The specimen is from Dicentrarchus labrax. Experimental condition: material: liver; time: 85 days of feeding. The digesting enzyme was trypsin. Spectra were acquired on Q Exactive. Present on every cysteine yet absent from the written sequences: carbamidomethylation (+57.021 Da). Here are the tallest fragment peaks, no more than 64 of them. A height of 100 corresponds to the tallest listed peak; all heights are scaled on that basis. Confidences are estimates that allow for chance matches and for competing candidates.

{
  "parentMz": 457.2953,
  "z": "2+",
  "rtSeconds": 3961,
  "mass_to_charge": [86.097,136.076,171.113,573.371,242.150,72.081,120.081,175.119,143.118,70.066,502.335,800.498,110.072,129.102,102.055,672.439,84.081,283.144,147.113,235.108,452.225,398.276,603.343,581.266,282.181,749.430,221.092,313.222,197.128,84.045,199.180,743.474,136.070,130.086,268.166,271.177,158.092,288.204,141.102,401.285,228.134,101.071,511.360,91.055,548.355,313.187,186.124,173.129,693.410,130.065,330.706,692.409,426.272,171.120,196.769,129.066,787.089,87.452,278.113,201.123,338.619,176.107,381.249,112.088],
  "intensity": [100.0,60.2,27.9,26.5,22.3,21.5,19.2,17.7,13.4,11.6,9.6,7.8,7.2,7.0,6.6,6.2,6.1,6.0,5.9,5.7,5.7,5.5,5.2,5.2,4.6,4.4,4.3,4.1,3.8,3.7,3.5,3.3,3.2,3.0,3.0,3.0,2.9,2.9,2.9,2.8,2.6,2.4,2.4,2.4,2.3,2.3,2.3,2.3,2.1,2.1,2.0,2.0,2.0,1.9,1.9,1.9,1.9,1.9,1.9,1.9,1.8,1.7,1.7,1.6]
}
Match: LGAVATLIR, 99%
Monoisotopic mass: 912.5757 Da; Matched intensity: 54%; Bonds covered: 8 of 8; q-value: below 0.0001
Annotation: immonium V = 72.08 | immonium L/I = 86.10 | int(GA-CO) = 101.07 | immonium R-NH3 = 112.09 | int(GA) = 129.07 | a2 = 143.12 | y1-NH3 = 158.09 | b2 = 171.11 | y1 = 175.12 | int(GAV) = 228.13 | b3 = 242.15 | y2-NH3 = 271.18 | y2 = 288.20 | y3 = 401.29 | y4 = 502.34 | y5 = 573.37 | y6 = 672.44 | y7 = 743.47 | y8 = 800.50